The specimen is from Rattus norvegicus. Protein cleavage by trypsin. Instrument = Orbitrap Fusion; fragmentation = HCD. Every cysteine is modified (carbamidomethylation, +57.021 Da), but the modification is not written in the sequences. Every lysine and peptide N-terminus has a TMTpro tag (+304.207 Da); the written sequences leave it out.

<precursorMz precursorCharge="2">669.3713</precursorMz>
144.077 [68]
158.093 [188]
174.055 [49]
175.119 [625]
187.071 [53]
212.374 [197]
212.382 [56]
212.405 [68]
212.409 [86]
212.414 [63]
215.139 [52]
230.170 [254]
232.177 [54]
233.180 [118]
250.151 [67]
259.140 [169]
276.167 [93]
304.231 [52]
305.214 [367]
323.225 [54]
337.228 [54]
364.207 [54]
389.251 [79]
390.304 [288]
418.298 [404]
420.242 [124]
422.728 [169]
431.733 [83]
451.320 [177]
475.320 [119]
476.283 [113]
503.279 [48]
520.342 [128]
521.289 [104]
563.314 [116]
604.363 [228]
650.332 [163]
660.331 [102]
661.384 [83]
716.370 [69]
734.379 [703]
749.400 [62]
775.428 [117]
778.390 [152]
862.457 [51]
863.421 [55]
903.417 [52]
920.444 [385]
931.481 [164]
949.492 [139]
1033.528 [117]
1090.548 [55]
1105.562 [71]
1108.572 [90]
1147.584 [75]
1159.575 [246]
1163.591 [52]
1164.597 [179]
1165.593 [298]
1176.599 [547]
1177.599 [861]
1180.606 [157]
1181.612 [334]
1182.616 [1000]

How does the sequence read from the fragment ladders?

The precursor sits at m/z 669.3713 with charge 2+, so the neutral mass is 1336.728 Da.

The y-ion series, read from the C-terminus, with a start of 19.018 (water plus a proton):
y1 175.119: +156.101 = R
y2 276.167: +101.048 = T
y3 389.251: +113.084 = L/I
y4 476.283: +87.032 = S
y5 563.314: +87.031 = S
y7 734.379: +171.065 = possibly G + N
y8 863.421: +129.042 = E
y9 920.444: +57.023 = G
MH+ minus the last y ion: 417.29 = L/I with the terminal +304.21

Stepping through the b ions from the N-terminus, beginning from a proton (1.007):
b1 418.298: +417.291 = L/I with the terminal +304.21
b2 475.320: +57.022 = G
b3 604.363: +129.043 = E
b4 661.384: +57.021 = G
b5 775.428: +114.044 = N
b6 862.457: +87.029 = S
b7 949.492: +87.035 = S
The whole peptide (MH+ - H2O) lies 370.23 above the last b ion, matching a stretch of undetermined residues

Peptide match LGEGNSSITR; calc. mass 1336.727 Da. The mass differences alone cannot distinguish L from I.

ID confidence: near certain, 99%
Fragment matches:
y1-NH3 158.09
y1 175.12
y2-NH3 259.14
y2 276.17
whole tag 305.21
y3 389.25
a1 390.30
b1 418.30
b2 475.32
y4 476.28
y5 563.31
b3 604.36
y6-NH3 660.33
b4 661.38
y7-H2O 716.37
y7 734.38
b5 775.43
b6 862.46
y8 863.42
y9-NH3 903.42
y9 920.44
b7-H2O 931.48
b7 949.49